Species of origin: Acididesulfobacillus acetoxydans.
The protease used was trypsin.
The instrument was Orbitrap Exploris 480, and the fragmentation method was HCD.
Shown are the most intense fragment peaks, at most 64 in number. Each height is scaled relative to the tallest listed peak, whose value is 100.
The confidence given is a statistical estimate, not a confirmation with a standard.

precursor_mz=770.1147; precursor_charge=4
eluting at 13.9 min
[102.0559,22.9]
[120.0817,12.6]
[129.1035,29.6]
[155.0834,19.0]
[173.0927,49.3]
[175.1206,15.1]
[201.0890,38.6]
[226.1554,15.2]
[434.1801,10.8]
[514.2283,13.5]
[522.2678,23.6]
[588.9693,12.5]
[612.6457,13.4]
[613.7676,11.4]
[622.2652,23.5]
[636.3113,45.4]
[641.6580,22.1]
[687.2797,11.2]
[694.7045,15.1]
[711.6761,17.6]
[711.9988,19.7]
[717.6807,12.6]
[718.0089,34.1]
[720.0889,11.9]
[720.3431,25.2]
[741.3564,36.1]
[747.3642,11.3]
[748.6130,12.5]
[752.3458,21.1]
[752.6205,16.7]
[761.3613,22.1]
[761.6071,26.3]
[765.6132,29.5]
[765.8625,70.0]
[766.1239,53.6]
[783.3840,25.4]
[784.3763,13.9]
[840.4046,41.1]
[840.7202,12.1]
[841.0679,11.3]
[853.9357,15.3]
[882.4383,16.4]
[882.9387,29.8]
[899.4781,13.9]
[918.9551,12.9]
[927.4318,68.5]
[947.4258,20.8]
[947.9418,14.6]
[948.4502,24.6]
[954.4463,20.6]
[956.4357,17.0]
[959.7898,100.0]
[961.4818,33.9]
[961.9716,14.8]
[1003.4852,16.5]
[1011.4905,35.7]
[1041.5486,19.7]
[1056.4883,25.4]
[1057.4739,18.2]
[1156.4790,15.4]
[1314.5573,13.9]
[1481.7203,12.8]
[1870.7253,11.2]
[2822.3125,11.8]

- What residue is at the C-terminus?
  R = arginine.

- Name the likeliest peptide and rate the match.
  AEGSGRPAEDGESAGPKPAEKESGFNAFER
ID confidence: almost certain, 99%

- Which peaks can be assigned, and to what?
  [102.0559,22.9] [imm. E]
[120.0817,12.6] [imm. F]
[129.1035,29.6] [n/a]
[155.0834,19.0] [int. GP]
[173.0927,49.3] [a2]
[175.1206,15.1] [y1]
[201.0890,38.6] [b2]
[226.1554,15.2] [int. PK]
[434.1801,10.8] [n/a]
[514.2283,13.5] [b11++]
[522.2678,23.6] [y4]
[588.9693,12.5] [n/a]
[612.6457,13.4] [n/a]
[613.7676,11.4] [n/a]
[622.2652,23.5] [b13++]
[636.3113,45.4] [y5]
[641.6580,22.1] [n/a]
[687.2797,11.2] [n/a]
[694.7045,15.1] [n/a]
[711.6761,17.6] [n/a]
[711.9988,19.7] [n/a]
[717.6807,12.6] [b22+++]
[718.0089,34.1] [n/a]
[720.0889,11.9] [y28++++]
[720.3431,25.2] [y28++++ 13C]
[741.3564,36.1] [y13++]
[747.3642,11.3] [n/a]
[748.6130,12.5] [n/a]
[752.3458,21.1] [n/a]
[752.6205,16.7] [n/a]
[761.3613,22.1] [n/a]
[761.6071,26.3] [n/a]
[765.6132,29.5] [parent-H2O++++]
[765.8625,70.0] [parent-NH3++++]
[766.1239,53.6] [n/a]
[783.3840,25.4] [y6]
[784.3763,13.9] [n/a]
[840.4046,41.1] [y7]
[840.7202,12.1] [y24+++]
[841.0679,11.3] [n/a]
[853.9357,15.3] [y15++]
[882.4383,16.4] [y16++]
[882.9387,29.8] [y16++ 13C]
[899.4781,13.9] [n/a]
[918.9551,12.9] [n/a]
[927.4318,68.5] [y8]
[947.4258,20.8] [b20++]
[947.9418,14.6] [n/a]
[948.4502,24.6] [n/a]
[954.4463,20.6] [n/a]
[956.4357,17.0] [n/a]
[959.7898,100.0] [y28+++]
[961.4818,33.9] [y18++]
[961.9716,14.8] [n/a]
[1003.4852,16.5] [n/a]
[1011.4905,35.7] [b21++]
[1041.5486,19.7] [n/a]
[1056.4883,25.4] [y9]
[1057.4739,18.2] [n/a]
[1156.4790,15.4] [b12]
[1314.5573,13.9] [b14]
[1481.7203,12.8] [y13]
[1870.7253,11.2] [n/a]
[2822.3125,11.8] [n/a]